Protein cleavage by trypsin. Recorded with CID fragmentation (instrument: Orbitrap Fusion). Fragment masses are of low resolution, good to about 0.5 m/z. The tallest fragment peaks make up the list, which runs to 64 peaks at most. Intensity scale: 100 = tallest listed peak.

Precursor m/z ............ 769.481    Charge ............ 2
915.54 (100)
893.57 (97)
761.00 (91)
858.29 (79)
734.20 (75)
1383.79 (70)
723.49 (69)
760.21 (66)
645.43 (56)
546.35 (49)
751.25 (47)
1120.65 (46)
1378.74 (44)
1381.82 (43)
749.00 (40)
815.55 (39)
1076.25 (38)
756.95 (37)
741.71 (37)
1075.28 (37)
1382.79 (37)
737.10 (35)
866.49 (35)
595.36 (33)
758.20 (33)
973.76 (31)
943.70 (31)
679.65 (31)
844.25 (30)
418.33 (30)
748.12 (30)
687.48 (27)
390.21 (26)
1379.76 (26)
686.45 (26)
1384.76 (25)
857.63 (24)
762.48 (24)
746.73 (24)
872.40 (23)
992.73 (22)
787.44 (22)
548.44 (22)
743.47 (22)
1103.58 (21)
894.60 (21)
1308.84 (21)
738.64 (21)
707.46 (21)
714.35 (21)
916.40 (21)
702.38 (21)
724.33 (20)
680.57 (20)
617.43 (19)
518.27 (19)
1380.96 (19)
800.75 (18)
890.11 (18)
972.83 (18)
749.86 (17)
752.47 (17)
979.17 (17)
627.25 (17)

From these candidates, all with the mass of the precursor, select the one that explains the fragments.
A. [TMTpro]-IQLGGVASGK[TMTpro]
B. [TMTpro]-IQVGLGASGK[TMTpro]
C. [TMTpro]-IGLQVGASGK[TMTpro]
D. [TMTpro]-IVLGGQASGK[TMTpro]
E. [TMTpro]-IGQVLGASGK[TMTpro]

Chosen: B ([TMTpro]-IQVGLGASGK[TMTpro]). Matching the b and y ions to the spectrum gives 7 for A, 12 for B, 7 for C, 6 for D and 8 for E.

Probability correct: 99%
Ion assignments: 893.57 (y7); 723.49 (y5); 760.21 (prec-H2O++); 645.43 (b3); 546.35 (b2); 1120.65 (y9); 815.55 (b5); 595.36 (y3); 943.70 (b7); 418.33 (b1); 390.21 (a1); 992.73 (y8); 894.60 (y7 M+1); 702.38 (b4); 724.33 (y5 M+1); 617.43 (a3); 518.27 (a2)